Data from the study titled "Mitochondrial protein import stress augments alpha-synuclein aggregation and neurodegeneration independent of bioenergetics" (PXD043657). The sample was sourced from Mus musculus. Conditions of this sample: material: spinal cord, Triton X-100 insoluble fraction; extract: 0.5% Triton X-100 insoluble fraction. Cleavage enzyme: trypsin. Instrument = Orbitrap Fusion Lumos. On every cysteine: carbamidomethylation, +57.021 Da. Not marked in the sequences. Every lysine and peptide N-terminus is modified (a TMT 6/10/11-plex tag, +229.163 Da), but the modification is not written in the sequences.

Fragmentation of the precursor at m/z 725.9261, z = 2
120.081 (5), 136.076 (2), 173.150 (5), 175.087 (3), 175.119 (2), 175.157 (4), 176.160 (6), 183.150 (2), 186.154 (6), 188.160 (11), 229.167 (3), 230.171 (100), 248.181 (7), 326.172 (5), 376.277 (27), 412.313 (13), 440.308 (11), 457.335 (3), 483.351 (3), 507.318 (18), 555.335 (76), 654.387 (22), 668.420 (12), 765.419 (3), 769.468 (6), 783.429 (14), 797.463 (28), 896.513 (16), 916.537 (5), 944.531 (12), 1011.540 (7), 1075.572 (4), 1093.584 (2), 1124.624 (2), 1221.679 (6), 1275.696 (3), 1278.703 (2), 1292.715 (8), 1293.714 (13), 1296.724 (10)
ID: PLDIEFMK
ID confidence: moderate, 75%
Alternatives: PLDLEFMK - very low, 20%
I/L variants: identical fragment masses.
Neutral mass: 1449.838 Da
What each peak is (top candidate): 120.08 immonium F, 230.17 intact tag, 376.28 y1, 412.31 a2, 440.31 b2, 507.32 y2, 555.34 b3, 654.39 y3, 668.42 b4, 765.42 y4-H2O, 769.47 a5, 783.43 y4, 797.46 b5, 896.51 y5, 916.54 a6, 944.53 b6, 1011.54 y6, 1075.57 b7, 1124.62 y7